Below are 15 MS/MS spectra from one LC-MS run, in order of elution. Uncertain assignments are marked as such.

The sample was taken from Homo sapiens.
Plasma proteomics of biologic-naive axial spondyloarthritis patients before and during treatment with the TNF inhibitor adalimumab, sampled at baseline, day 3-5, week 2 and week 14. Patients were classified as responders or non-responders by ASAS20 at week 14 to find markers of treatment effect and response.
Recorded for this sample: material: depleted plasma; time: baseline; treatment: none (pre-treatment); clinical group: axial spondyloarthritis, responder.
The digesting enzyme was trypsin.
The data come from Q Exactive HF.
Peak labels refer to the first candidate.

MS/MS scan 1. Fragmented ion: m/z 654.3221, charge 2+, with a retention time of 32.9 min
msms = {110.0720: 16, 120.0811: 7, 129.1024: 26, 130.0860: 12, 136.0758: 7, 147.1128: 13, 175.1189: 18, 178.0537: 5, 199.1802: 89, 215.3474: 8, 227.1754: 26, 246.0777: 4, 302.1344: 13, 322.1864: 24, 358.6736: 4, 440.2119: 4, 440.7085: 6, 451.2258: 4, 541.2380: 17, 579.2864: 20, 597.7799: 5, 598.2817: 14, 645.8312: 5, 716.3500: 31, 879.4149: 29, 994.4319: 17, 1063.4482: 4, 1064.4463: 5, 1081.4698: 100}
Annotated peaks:
y1+ +R	175.1189
y2+ +F	322.1864
y3+ +Q(deam)	451.2258
y4+ +Q	579.2864
y5+ +H	716.3500
y5++	358.6736
y6+ +Y	879.4149
y6++	440.2119
y7+ +D	994.4319
y8+ +S	1081.4698
y8++	541.2380
y9++ +I	597.7799
b2+ +II	227.1754
y8-H2O+	1063.4482
y8-NH3+	1064.4463
a2+	199.1802
imm. H	110.0720
imm. F	120.0811
imm. Y	136.0758
Peptide call: IISDYHQQ(deam)FR
Match confidence: likely
Competing matches: IISDYHQ(deam)QFR (long shot)
The site of the modification is ambiguous.
Source protein: Apolipoprotein B-100 (APOB, P04114); Taxon: Homo sapiens; Measured neutral mass: 1306.630 Da

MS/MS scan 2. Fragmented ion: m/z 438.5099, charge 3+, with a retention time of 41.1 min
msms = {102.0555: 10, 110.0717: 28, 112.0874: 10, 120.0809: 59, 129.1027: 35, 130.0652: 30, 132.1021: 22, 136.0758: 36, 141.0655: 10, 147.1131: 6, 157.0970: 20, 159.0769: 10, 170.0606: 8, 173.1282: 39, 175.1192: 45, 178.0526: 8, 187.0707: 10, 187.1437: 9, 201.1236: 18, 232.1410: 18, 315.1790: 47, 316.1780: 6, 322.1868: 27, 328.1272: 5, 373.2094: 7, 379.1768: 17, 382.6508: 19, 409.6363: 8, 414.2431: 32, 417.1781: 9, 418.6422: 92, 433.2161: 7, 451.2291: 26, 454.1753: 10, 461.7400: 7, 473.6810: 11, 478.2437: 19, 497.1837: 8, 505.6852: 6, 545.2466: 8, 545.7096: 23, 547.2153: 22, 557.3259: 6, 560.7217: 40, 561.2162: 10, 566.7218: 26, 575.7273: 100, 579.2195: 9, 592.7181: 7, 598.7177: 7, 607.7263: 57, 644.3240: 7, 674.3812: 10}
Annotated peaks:
y1+ +R	175.1192
y2+ +G	232.1410
y3+ +M(ox)	379.1768
y4+ +V	478.2437
y8++	505.6852
y9++ +F	579.2195
y10++ +G	607.7263
b2+ +VG	157.0970
y3-CH4SO+	315.1790
y8-CH4SO++	473.6810
y9-CH4SO++	547.2153
y10-CH4SO++	575.7273
y10-H2O++	598.7177
a2+	129.1027
prec-CH4SO+++	417.1781
imm. R-NH3	112.0874
imm. F	120.0809
imm. Y	136.0758
Peptide call: VGFYESDVM(ox)GR and a calcium ion in place of two protons (+37.947 Da), position not fixed by the fragments
Match confidence: very likely
Source protein: Alpha-2-macroglobulin (A2M, P01023); Taxon: Homo sapiens; Measured neutral mass: 1312.508 Da

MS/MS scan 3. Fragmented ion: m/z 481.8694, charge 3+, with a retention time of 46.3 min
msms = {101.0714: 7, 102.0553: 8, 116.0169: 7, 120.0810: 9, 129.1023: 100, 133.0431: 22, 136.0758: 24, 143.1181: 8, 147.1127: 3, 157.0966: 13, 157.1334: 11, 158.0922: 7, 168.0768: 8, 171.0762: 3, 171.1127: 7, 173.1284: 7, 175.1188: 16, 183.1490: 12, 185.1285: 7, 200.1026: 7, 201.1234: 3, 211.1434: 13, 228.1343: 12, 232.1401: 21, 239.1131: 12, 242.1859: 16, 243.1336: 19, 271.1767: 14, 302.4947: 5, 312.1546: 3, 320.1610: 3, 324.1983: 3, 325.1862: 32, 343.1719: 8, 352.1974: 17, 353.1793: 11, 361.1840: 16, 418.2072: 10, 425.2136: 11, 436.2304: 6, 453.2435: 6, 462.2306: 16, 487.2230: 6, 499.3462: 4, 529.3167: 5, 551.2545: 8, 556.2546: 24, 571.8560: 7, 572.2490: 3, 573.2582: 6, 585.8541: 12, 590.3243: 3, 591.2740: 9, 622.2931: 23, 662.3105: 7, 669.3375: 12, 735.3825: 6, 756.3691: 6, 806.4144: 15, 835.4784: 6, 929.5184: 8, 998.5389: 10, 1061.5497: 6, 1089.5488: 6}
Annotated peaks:
y1+ +R	175.1188
y2+ +G	232.1401
y3+ +E	361.1840
y5+ +NF	622.2931
y1-NH3+	158.0922
y3-H2O+	343.1719
b2-CH4SO+	171.0762
imm. E	102.0553
imm. F	120.0810
Peptide call: M(ox)SDVEENNFEGR selected as M+1
Match confidence: toss-up
Measured neutral mass: 1442.586 Da (M+1 peak)

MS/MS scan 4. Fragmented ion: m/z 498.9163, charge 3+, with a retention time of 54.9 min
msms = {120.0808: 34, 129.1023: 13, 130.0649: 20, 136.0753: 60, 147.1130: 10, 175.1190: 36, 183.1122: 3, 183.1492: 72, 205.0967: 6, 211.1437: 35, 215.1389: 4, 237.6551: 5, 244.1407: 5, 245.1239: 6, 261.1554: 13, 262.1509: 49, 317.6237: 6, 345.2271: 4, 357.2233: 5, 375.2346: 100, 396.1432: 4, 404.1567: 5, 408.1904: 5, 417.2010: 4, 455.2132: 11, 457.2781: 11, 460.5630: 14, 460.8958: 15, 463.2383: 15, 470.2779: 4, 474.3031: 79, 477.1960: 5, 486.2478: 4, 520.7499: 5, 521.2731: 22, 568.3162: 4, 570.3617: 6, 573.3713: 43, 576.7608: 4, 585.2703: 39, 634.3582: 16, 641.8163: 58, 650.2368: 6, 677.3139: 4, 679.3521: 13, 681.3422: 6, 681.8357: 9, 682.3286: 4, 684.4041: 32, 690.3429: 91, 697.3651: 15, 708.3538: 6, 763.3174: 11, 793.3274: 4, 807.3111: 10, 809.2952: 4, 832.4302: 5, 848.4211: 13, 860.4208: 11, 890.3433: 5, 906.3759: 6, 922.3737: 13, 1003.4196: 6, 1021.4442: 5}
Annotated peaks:
y1+ +R	175.1190
y2+ +S	262.1509
y3+ +L	375.2346
y4+ +V	474.3031
y4++	237.6551
y5+ +V	573.3713
b2+ +IP	211.1437
b8+	793.3274
b9+ +E	922.3737
b10+ +V	1021.4442
y2-H2O+	244.1407
y2-NH3+	245.1239
y3-H2O+	357.2233
y4-NH3+	457.2781
y6-H2O+	684.4041
y13-H2O++	682.3286
a2+	183.1492
Peptide call: IPIEDGSGEVVLSR plus an aluminium ion in place of three protons (+23.958 Da), site not determined
Match confidence: very likely
Source protein: Complement C3 (C3, P01024); Taxon: Homo sapiens; Measured neutral mass: 1493.727 Da

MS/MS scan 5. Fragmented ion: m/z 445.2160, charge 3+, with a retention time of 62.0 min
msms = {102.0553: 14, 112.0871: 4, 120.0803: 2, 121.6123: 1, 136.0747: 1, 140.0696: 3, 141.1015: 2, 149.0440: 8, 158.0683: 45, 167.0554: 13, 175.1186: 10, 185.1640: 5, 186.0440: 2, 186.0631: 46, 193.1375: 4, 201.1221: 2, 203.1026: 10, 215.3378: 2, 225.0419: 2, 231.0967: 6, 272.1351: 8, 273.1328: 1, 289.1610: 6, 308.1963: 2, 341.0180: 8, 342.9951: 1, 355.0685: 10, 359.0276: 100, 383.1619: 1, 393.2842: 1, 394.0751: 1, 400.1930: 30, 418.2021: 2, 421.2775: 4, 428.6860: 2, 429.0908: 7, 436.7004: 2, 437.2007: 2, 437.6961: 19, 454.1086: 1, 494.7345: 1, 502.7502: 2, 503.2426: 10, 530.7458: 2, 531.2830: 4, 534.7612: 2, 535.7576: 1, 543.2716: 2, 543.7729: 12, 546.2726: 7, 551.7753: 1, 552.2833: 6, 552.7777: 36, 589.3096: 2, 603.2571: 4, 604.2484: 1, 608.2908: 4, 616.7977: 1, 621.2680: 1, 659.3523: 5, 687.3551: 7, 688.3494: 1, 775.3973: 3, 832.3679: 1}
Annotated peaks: no assignments
Peptide call: no confident match
Measured neutral mass: 1332.626 Da

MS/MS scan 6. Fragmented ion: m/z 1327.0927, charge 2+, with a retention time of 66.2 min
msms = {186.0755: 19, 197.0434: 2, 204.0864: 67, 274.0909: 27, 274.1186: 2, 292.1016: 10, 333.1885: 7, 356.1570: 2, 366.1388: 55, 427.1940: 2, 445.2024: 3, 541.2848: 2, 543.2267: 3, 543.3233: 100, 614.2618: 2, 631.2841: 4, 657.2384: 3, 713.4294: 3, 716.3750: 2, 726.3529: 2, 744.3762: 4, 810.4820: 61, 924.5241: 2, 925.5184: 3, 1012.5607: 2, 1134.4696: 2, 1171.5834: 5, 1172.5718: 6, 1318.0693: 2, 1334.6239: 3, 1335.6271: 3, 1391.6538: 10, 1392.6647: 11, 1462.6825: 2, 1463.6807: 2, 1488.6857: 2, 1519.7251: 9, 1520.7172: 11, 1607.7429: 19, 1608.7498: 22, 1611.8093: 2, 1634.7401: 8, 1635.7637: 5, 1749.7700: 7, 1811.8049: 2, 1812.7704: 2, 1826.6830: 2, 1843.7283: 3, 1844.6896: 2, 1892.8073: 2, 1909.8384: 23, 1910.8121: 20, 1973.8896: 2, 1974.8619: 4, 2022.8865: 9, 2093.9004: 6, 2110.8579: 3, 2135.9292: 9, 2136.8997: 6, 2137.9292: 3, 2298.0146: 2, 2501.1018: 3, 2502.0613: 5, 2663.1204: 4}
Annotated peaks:
y3+ +GTR	333.1885
y5+ +PI	543.3233
y7+ +GI	713.4294
y8+ +P	810.4820
y9+ +N(deam)	925.5184
y10+ +S	1012.5607
y11+ +C(cam)	1172.5718
y12+ +Y	1335.6271
y13+ +G	1392.6647
y14+ +A	1463.6807
y15+ +G	1520.7172
y16+ +N	1634.7401
y17+ +D	1749.7700
y18+ +C(cam)	1909.8384
y19+ +I	2022.8865
y20+ +A	2093.9004
b2+ +WS	274.1186
b6+	631.2841
b7+ +I	744.3762
b17+	1843.7283
b20+ +PGI	2110.8579
y18-NH3+	1892.8073
b5-NH3+	543.2267
b6-NH3+	614.2618
b7-H2O+	726.3529
b17-NH3+	1826.6830
a7+	716.3750
prec-H2O++	1318.0693
Peptide call: WSGQTAIC(cam)DNGAGYC(cam)SN(deam)PGIPIGTR
Match confidence: very likely
Source protein: Complement factor B (CFB, P00751); Taxon: Homo sapiens; Measured neutral mass: 2652.171 Da

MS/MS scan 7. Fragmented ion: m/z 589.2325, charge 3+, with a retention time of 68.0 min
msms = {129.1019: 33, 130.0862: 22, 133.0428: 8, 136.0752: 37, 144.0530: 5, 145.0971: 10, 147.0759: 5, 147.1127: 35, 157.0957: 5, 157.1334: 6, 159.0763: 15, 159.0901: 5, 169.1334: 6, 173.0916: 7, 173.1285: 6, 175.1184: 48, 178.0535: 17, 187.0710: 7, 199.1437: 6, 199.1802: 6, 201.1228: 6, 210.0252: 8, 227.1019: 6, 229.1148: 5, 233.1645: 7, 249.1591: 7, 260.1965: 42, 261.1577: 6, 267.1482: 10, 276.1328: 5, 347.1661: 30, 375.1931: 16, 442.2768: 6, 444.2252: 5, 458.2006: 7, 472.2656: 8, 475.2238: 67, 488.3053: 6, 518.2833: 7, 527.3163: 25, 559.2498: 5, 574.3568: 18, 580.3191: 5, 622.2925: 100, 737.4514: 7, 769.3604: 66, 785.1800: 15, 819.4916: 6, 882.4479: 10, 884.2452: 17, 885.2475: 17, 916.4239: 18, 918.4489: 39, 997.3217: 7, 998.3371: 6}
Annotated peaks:
y1+ +R	175.1184
y3+ +GD	347.1661
y4+ +Q	475.2238
y5+ +F	622.2925
y6+ +F	769.3604
y7+ +L	882.4479
b2+ +GE	187.0710
b8+	884.2452
b9+ +L	997.3217
y4-NH3+	458.2006
a2+	159.0763
int. GV-CO	129.1019
int. GV	157.0957
int. LF-CO	233.1645
int. LF	261.1577
int. FQ	276.1328
imm. C(cam)	133.0428
b8+ isotope	885.2475
Peptide call: GEC(cam)QAEGVLFFQGDR with an iron(III) ion in place of three protons (+52.911 Da) (unlocalised)
Match confidence: very likely
Source protein: Hemopexin (HPX, P02790); Taxon: Homo sapiens; Measured neutral mass: 1764.676 Da

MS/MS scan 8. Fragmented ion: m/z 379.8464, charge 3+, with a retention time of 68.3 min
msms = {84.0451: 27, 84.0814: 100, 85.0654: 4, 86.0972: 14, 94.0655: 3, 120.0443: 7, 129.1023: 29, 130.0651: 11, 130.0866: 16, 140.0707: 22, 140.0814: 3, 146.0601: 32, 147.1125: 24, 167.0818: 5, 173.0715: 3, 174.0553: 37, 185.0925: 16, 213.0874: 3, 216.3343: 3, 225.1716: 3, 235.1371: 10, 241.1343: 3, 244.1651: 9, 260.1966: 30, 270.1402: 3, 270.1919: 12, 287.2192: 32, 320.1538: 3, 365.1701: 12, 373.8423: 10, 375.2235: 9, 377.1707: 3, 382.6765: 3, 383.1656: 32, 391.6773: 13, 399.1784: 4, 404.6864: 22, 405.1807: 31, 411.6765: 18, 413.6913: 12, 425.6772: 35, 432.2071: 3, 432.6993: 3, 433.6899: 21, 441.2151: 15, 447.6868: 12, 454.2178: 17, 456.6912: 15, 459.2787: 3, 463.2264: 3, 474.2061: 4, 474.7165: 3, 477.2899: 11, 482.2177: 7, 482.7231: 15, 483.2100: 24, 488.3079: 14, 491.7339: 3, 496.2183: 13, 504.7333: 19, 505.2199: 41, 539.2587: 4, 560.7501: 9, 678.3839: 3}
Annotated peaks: no assignments
Peptide call: not identified
Measured neutral mass: 1136.517 Da

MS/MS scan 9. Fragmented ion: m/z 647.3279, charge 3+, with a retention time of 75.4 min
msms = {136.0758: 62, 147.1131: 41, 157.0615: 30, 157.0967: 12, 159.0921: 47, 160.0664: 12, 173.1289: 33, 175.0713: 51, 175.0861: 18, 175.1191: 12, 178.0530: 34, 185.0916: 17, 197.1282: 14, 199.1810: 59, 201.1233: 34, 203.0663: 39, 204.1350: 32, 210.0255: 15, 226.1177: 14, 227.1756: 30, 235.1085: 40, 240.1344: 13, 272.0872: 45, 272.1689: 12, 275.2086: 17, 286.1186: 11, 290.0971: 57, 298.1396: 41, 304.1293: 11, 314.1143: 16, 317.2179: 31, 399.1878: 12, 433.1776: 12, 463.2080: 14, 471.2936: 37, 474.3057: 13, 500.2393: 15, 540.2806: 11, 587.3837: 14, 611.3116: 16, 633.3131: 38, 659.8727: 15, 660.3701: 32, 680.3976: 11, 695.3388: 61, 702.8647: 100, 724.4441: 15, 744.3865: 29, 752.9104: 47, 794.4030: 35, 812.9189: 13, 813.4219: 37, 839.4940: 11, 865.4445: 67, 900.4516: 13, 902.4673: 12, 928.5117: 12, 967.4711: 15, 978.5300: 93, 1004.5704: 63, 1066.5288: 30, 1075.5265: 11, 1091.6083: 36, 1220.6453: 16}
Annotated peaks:
y1+ +K	147.1131
y2+ +K	275.2086
y6+	695.3388
y7+ +V	794.4030
y8+ +A	865.4445
y9+ +L	978.5300
y10+ +I	1091.6083
y11+ +E	1220.6453
y14++ +TTW(ox)	812.9189
b2+ +DS	203.0663
b9+	1075.5265
y12-H2O++	702.8647
b3-H2O+	298.1396
b4-H2O+	399.1878
b5-H2O+	500.2393
a2+	175.0713
imm. W	159.0921
Peptide call: DSITTW(ox)EILAVSMSDKK
Match confidence: likely
Measured neutral mass: 1938.962 Da

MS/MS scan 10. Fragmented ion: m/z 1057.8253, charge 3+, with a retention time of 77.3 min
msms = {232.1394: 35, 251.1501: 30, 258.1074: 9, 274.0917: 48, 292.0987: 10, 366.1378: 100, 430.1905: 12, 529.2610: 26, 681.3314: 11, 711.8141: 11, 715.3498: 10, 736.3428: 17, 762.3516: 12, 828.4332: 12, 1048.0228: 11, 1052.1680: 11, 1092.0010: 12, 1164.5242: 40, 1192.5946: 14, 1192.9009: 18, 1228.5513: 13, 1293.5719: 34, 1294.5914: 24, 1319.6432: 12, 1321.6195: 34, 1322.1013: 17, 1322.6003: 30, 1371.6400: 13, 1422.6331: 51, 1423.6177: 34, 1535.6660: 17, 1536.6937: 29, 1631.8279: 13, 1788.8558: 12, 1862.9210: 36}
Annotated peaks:
y2+ +GR	232.1394
y6+	736.3428
y10+	1164.5242
y11+ +E	1293.5719
y12+ +Q(deam)	1422.6331
y12++	711.8141
y18++	1092.0010
y20++ +LC(cam)	1228.5513
y22++ +SV	1321.6195
b4+	430.1905
b5+ +V	529.2610
b7+ +SV	715.3498
b8+ +L	828.4332
Peptide call: DGEKVSVLC(cam)QENYLIQ(deam)EGEEITC(cam)KDGR selected as M+1
Match confidence: very likely
Source protein: Complement factor H (CFH, P08603); Taxon: Homo sapiens; Measured neutral mass: 3170.454 Da (M+1 peak)

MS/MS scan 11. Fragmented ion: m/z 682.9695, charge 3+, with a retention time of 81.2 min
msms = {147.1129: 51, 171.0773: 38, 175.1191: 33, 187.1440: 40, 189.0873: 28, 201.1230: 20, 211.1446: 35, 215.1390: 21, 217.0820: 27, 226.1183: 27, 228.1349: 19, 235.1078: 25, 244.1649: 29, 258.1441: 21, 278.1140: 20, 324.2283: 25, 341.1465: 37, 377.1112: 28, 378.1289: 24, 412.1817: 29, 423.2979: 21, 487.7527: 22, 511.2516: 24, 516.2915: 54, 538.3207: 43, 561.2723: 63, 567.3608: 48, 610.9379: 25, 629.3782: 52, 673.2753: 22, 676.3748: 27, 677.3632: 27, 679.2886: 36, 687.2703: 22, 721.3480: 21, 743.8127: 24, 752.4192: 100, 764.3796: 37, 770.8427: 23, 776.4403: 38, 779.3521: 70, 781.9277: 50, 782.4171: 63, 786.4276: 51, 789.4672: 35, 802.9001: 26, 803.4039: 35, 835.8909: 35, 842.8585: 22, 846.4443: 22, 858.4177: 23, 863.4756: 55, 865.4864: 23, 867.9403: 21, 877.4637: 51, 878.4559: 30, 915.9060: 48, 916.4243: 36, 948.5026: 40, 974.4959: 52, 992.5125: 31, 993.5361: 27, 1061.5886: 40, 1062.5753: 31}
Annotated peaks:
y1+ +K	147.1129
y5+	561.2723
y12++	679.2886
y14++ +SL	779.3521
y15++ +L	835.8909
y16++ +C(cam)	915.9060
y16+++	610.9379
b2+ +TD	217.0820
b3+ +C(cam)	377.1112
y2-H2O+	258.1441
y14-NH3++	770.8427
a2+	189.0873
Peptide call: TDC(cam)LSLPSFENAIPMGEK with a potassium ion in place of a proton (+37.956 Da) (unlocalised)
Match confidence: toss-up
Measured neutral mass: 2045.887 Da

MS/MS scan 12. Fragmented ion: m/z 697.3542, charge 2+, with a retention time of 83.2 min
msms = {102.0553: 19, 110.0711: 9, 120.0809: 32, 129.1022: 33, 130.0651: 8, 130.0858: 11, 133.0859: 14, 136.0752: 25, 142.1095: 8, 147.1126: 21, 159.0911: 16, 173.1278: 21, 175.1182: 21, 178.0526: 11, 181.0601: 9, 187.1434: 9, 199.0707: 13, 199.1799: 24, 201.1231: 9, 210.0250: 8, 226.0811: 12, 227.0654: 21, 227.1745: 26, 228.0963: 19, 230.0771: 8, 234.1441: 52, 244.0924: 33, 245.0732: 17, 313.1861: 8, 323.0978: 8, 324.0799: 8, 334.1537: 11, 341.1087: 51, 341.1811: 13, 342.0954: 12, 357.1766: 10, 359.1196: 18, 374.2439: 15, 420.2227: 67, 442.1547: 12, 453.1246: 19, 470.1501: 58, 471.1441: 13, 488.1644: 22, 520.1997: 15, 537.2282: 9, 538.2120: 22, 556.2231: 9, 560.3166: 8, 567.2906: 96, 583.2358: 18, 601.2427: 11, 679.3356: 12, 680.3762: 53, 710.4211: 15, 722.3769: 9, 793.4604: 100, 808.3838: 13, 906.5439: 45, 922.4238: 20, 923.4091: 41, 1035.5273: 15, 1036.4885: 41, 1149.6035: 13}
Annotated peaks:
y1+ +K	147.1126
y2+ +S	234.1441
y3+ +W	420.2227
y4+ +F	567.2906
y5+ +I	680.3762
y6+ +L	793.4604
y7+ +I	906.5439
b2+ +QD	244.0924
b3+ +N(deam)	359.1196
b4+ +E	488.1644
b5+ +I	601.2427
y1-H2O+	129.1022
y1-NH3+	130.0858
b2-H2O+	226.0811
b2-NH3+	227.0654
b3-H2O+	341.1087
b3-NH3+	342.0954
b4-H2O+	470.1501
b5-H2O+	583.2358
int. IL-CO	199.1799
int. IL	227.1745
int. FW	334.1537
int. LIF	374.2439
imm. E	102.0553
imm. F	120.0809
imm. W	159.0911
Peptide call: QDN(deam)EILIFWSK
Match confidence: toss-up
Competing matches: Q(deam)DNEILIFWSK (toss-up)
The site of the modification is ambiguous.
Source protein: C-reactive protein (CRP, P02741); Taxon: Homo sapiens; Measured neutral mass: 1392.694 Da

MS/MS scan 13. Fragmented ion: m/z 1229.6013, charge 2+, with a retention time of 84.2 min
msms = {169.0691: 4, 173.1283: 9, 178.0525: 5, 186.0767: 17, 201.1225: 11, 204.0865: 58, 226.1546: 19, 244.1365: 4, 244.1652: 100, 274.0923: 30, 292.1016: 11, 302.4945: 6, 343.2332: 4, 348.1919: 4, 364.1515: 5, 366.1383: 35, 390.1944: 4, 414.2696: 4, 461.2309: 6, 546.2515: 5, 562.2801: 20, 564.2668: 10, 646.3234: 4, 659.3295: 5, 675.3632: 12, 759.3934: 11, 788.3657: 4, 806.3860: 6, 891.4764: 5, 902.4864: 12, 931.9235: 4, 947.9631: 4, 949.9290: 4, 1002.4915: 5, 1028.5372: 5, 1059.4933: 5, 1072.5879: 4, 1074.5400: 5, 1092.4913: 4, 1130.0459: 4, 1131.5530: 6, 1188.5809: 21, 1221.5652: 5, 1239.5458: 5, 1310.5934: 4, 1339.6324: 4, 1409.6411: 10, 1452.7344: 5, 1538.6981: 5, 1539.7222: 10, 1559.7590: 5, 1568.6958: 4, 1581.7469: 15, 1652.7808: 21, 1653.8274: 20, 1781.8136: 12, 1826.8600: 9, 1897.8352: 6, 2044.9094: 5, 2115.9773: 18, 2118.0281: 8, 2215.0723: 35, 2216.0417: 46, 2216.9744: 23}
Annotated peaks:
y2+ +PK	244.1652
y3+ +V	343.2332
y4+ +A	414.2696
y8+	891.4764
y9+ +H	1028.5372
y13+	1452.7344
y14+ +E	1581.7469
y15+ +A	1652.7808
y17++ +LE	947.9631
b2+ +SL	201.1225
b3+ +F	348.1919
b5+ +TD	564.2668
b7+ +LE	806.3860
b16+	1826.8600
b17+ +A	1897.8352
b18+ +F	2044.9094
b19+ +A	2115.9773
b20+ +V	2215.0723
y2-H2O+	226.1546
b5-H2O+	546.2515
b6-H2O+	659.3295
a2+	173.1283
int. FTD	364.1515
Peptide call: SLFTDLEAEN(-nh3)DVLHC(cam)VAFAVPK
Match confidence: likely
Measured neutral mass: 2457.188 Da

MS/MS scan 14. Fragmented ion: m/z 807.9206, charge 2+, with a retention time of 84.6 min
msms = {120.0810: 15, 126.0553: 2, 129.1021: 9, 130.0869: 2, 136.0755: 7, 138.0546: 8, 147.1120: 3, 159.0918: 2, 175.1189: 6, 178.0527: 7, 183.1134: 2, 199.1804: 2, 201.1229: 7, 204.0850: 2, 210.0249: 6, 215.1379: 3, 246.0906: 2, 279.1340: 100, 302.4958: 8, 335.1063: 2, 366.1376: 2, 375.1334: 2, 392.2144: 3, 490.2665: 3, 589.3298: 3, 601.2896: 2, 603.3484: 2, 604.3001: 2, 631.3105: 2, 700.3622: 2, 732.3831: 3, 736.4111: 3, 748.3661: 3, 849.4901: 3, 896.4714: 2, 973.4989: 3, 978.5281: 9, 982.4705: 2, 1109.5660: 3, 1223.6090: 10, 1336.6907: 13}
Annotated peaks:
y2+ +PY	279.1340
y3+ +I	392.2144
b4+	490.2665
b5+ +V	589.3298
b6+ +F	736.4111
b7+ +L	849.4901
b8+ +E	978.5281
b9+ +M	1109.5660
b10+ +N	1223.6090
b11+ +I	1336.6907
int. MN	246.0906
int. EMN	375.1334
imm. F	120.0810
imm. Y	136.0755
Peptide call: VFKDVFLEMNIPY
Match confidence: near certain
Source protein: Complement C5 (C5, P01031); Taxon: Homo sapiens; Measured neutral mass: 1613.827 Da

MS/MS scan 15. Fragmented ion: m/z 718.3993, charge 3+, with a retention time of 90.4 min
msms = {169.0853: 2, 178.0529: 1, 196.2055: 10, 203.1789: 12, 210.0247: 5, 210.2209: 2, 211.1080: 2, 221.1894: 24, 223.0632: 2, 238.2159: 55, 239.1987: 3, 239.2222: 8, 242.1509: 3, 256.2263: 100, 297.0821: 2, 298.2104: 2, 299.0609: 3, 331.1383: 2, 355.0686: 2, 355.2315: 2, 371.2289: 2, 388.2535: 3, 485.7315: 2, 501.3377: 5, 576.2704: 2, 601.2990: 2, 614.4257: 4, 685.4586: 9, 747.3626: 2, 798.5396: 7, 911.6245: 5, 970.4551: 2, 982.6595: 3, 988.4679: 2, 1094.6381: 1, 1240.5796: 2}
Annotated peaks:
y3+ +QLK	388.2535
y4+ +L	501.3377
y5+ +L	614.4257
y6+ +A	685.4586
y7+ +L	798.5396
y8+ +L	911.6245
y9+ +A	982.6595
b2+ +QL	242.1509
y3-NH3+	371.2289
b5-H2O+	601.2990
Peptide call: QLYN(deam)VEATSYALLALLQLK selected as M+1
Match confidence: very likely
Source protein: Complement C3 (C3, P01024); Taxon: Homo sapiens; Measured neutral mass: 2152.176 Da (M+1 peak)